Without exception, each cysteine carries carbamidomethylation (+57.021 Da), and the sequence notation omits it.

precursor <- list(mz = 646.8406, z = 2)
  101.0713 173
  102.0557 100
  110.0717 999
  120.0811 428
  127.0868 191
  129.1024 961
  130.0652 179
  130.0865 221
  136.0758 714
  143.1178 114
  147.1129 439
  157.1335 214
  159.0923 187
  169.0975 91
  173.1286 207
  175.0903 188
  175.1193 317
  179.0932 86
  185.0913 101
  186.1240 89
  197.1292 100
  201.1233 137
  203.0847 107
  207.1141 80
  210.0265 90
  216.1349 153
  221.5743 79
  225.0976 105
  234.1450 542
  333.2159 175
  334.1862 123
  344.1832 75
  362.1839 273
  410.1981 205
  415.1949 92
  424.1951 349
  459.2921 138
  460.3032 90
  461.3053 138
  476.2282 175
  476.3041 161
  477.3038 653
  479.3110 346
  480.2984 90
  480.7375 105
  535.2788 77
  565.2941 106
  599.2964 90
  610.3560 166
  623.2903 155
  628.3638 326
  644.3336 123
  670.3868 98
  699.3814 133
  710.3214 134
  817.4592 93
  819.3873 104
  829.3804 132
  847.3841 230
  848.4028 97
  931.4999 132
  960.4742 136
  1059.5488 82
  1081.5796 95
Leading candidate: (pyro)-QIHNFSHLVSK (0.99)
Chemical formula: C59H89N17O16 | Monoisotopic mass: 1291.6673 Da | Precursor mass error: -0.5 ppm | Protein: Large subunit GTPase 1 homolog (LSG1, Q9H089) | Residues: 356-366 | Measured neutral mass: 1291.667 Da
Marked peaks: 101.0713 is Imm-Q; 110.0717 is Imm-H; 120.0811 is Imm-F; 129.1024 is y1-18; 130.0865 is y1-17; 147.1129 is y1; 197.1292 is a2; 207.1141 is b2-18; 216.1349 is y2-18; 225.0976 is int. SH; 234.1450 is y2; 333.2159 is y3; 334.1862 is a3; 362.1839 is b3; 415.1949 is b7-18^2; 424.1951 is b7^2; 476.2282 is b4; 480.7375 is b8^2; 623.2903 is b5; 670.3868 is y6; 710.3214 is b6; 817.4592 is y7; 819.3873 is a7; 829.3804 is b7-18; 847.3841 is b7; 931.4999 is y8; 960.4742 is b8; 1059.5488 is b9

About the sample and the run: The material is from Homo sapiens. The sample: material: liver tissue; method: LC-MS/MS, Q Exactive HF. Digestion protease: trypsin. Fragmentation method: HCD.